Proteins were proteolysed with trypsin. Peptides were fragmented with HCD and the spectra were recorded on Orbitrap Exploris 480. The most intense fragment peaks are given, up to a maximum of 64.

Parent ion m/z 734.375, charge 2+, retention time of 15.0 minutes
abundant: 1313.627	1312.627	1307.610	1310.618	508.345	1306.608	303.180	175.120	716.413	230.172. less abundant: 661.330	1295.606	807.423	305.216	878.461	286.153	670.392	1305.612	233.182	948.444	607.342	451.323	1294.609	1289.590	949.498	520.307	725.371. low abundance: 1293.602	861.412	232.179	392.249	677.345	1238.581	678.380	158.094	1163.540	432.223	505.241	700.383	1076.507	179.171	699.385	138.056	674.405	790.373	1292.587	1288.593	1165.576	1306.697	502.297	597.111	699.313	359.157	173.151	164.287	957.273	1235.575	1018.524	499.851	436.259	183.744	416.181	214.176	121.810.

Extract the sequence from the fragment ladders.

The neutral mass calculated from the precursor m/z 734.375 and charge 2+ is 1466.735 Da.

Starting from water plus a proton (19.018), the y series reads from the C-terminus:
y1 175.120: +156.102 = R
y2 303.180: +128.060 = Q
y3 432.223: +129.043 = E
y? 661.330: +229.107 = a gap that may be Q + T (this step gives no order)
y? 790.373: +129.043 = E
y? 861.412: +71.039 = A
y? 948.444: +87.032 = S
y? 1076.507: +128.063 = Q
Whole peptide (MH+) minus the last y ion: 391.24 = S with the terminal +304.21

The b-ion series, read from the N-terminus, with a start of 1.007 (one proton):
b1 392.249: +391.242 = S with the terminal +304.21
b2 520.307: +128.058 = Q
b3 607.342: +87.035 = S
b4 678.380: +71.038 = A
b5 807.423: +129.043 = E
b6 878.461: +71.038 = A
b7 949.498: +71.037 = A
b9 1165.576: +216.078 = a gap that may be C + L/I, or D + T, or E + S (this step gives no order)
Last b ion to whole peptide (MH+, less water): 284.16 = a gap that may be Q + R (this step gives no order)

b 949.498 plus y 432.223 differs from the neutral mass plus two protons by 87.03 = S

The match is [TMTpro]-SQSAEAASEQR (calculated mass 1466.729 Da).

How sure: almost certain
Peak annotations:
175.120 → y1
303.180 → y2
432.223 → y3
661.330 → y6
790.373 → y7
861.412 → y8
948.444 → y9
1076.507 → y10
392.249 → b1
520.307 → b2
607.342 → b3
678.380 → b4
807.423 → b5
878.461 → b6
949.498 → b7
1165.576 → b9
158.094 → y1-NH3
286.153 → y2-NH3
502.297 → b2-H2O
1018.524 → b8-H2O
725.371 → prec-H2O^2
359.157 → internal SAEA
416.181 → internal QSAE
305.216 → intact tag